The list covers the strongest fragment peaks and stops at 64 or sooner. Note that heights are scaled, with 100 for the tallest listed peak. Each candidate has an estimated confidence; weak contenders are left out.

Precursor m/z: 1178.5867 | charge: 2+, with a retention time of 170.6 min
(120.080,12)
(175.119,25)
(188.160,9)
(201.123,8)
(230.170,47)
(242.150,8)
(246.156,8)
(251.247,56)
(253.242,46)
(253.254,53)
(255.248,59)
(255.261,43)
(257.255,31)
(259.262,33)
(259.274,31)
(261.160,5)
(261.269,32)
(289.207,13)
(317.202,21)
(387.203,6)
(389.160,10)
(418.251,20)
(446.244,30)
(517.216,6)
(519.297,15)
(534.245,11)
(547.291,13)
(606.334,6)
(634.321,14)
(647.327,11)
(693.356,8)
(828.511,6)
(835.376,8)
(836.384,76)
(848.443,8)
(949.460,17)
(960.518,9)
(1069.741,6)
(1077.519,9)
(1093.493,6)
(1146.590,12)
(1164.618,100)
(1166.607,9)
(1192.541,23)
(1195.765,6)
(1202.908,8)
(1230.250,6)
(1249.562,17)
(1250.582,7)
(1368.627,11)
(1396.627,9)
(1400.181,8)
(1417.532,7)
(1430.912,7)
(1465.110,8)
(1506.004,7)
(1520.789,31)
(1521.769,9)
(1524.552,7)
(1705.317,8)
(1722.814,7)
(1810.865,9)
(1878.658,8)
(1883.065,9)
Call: [+229.1629]-SETSSDLQDGFLSIIQC[+57.0215]AR
Estimated confidence: high
Mods: a TMT 6/10/11-plex tag on the N-terminus and carbamidomethylation on C17 | Error: +0.4 ppm | Explained intensity: 50% | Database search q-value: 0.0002 | Protein: Annexin (MGAL_10B044679, A0A8B6DAC4) | Residues: 213-231 | Taxon: Mytilus galloprovincialis | Measured neutral mass: 2355.159 Da
Interpreted peaks: 175.119 [y1+ +R], 246.156 [y2+ +A], 534.245 [y4+ +QC[+57.0215]], 647.327 [y5+ +I], 960.518 [y8+ +LSI], 1164.618 [y10+ +GF], 1520.789 [y13+ +LQD], 1722.814 [y15+ +SD], 317.202 [b1+ +[+229.1629]-S], 446.244 [b2+ +E], 547.291 [b3+ +T], 634.321 [b4+ +S], 836.384 [b6+ +SD], 949.460 [b7+ +L], 1077.519 [b8+ +Q], 1192.541 [b9+ +D], 1249.562 [b10+ +G], 1396.627 [b11+ +F], 389.160 [y3-NH3+], 517.216 [y4-NH3+], 1146.590 [y10-H2O+], 289.207 [a1+], 418.251 [a2+], 519.297 [a3+], 201.123 [internal LS], 242.150 [internal LQ], 261.160 [internal FL], 120.080 [imm F], 230.170 [tag ion]

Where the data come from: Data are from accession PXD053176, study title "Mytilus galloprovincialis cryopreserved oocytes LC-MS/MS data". The biological material was derived from Mytilus galloprovincialis. Sample conditions: material: oocytes; multiplexed conditions: seawater control, DMSO 1.5 M, ethylene glycol 1.5 M, each cryoprotectant with flash freezing or monitored slow freezing; fraction: 5. Protease: trypsin. The instrument was LTQ Orbitrap Elite.